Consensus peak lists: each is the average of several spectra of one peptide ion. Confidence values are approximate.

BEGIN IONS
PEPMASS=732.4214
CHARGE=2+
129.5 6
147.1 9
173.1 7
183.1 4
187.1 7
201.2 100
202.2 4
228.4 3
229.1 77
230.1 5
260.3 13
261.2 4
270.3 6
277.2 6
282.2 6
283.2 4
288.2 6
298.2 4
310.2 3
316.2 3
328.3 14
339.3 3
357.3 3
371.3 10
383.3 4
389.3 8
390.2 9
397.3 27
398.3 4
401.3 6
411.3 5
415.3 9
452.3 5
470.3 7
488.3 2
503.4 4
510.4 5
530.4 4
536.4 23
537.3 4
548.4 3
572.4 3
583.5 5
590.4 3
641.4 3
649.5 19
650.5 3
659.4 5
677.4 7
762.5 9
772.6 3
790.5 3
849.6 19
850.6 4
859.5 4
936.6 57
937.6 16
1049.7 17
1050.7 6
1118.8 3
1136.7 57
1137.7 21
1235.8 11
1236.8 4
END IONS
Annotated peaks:
147.1	y1 +K
260.3	y2 +I
389.3	y3 +E
536.4	y4 +F
649.5	y5 +L
762.5	y6 +I
849.6	y7 +S
936.6	y8 +S
1049.7	y9 +I
1136.7	y10 +S
1235.8	y11 +V
229.1	b2 +DL
328.3	b3 +V
415.3	b4 +S
371.3	y3-18
310.2	b3-18
397.3	b4-18
510.4	b5-18
201.2	a2
537.3	y4 isotope
650.5	y5 isotope
850.6	y7 isotope
937.6	y8 isotope
1050.7	y9 isotope
1137.7	y10 isotope
1236.8	y11 isotope
Best candidate: DLVSISSILFEIK (confidence 99%)
Modifications: none | Chemical formula: C68H114N14O21 | Theoretical neutral mass: 1462.8283 Da | Intensity explained: 76% | Bond coverage: 11 of 12 | Residues whose order the peaks leave open: D1-L2

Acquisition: The sample was sourced from Zea mays. Fragmentation technique: HCD. Fragment masses are of low resolution, good to about 0.5 m/z.